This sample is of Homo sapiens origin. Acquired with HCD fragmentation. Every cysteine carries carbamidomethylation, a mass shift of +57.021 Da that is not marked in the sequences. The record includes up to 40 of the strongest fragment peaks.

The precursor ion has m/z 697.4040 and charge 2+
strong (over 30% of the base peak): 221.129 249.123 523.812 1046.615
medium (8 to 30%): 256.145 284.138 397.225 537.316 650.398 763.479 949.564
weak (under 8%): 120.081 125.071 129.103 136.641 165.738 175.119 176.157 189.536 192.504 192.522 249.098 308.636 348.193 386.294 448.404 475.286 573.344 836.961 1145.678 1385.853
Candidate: TFVPWLLSFKR
Probability correct: 0.99
PTMs: none | Matched intensity: 93% | From protein: Tumor necrosis factor ligand superfamily member 13B (TNFSF13B, Q9Y275) | Location: 164-174 | Protein's organism: Homo sapiens | Precursor neutral mass: 1392.793 Da | Order not fixed by the main ion series: T1-F2, S8-K10
Ions assigned: F immonium at 120.081, y1 at 175.119, a2 at 221.129, b2 at 249.123, int(PW-CO) at 256.145, int(PW) at 284.138, b3 at 348.193, int(PWL) at 397.225, y7^2 at 475.286, y8^2 at 523.812, y4 at 537.316, y9^2 at 573.344, y5 at 650.398, y6 at 763.479, y7 at 949.564, y8 at 1046.615, y9 at 1145.678